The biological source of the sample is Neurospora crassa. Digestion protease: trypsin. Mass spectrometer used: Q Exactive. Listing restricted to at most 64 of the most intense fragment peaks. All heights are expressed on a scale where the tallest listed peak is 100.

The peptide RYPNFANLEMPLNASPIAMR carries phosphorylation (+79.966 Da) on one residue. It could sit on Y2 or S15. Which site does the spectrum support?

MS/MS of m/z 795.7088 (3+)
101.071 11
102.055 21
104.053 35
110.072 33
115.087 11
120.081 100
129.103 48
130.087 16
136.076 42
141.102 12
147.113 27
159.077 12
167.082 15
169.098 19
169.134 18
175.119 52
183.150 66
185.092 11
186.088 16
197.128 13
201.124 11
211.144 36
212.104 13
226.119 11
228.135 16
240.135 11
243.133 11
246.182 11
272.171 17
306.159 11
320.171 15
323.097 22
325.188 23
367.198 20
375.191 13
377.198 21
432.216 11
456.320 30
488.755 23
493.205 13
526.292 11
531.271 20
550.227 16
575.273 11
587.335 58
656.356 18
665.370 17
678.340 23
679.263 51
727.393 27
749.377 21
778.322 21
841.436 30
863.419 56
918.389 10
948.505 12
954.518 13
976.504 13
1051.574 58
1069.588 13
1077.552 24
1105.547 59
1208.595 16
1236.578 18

The residue carrying it is S15: RYPNFANLEMPLNAS[+79.9663]PIAMR. Compatible with b8^2 at 488.755, b7 at 863.419 and b9 at 1105.547: S15. Not compatible: Y2.

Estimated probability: 90%
Interpreted peaks:
m/z 120.081: Imm-F
m/z 183.150: PL-CO internal
m/z 1105.547: b9
m/z 1051.574: y10-H3PO4
m/z 587.335: y5
m/z 863.419: b7
m/z 175.119: y1
m/z 136.076: Imm-Y
m/z 211.144: PL internal
m/z 104.053: Imm-M
m/z 841.436: y8-H3PO4
m/z 727.393: y7-H3PO4
m/z 1077.552: a9
m/z 325.188: PLN internal
m/z 488.755: b8^2
m/z 678.340: b5
m/z 377.198: y3
m/z 749.377: b6
m/z 102.055: Imm-E
m/z 531.271: b4
m/z 1236.578: b10
m/z 656.356: y6-H3PO4
m/z 186.088: AN internal
m/z 228.135: NL internal
m/z 1208.595: a10
m/z 320.171: b2
m/z 212.104: PN internal
m/z 976.504: b8
m/z 375.191: b6^2
m/z 954.518: y9-H3PO4
m/z 948.505: a8
m/z 306.159: y2
m/z 243.133: LE internal
m/z 526.292: y10-H3PO4^2
m/z 432.216: b7^2
m/z 575.273: y10^2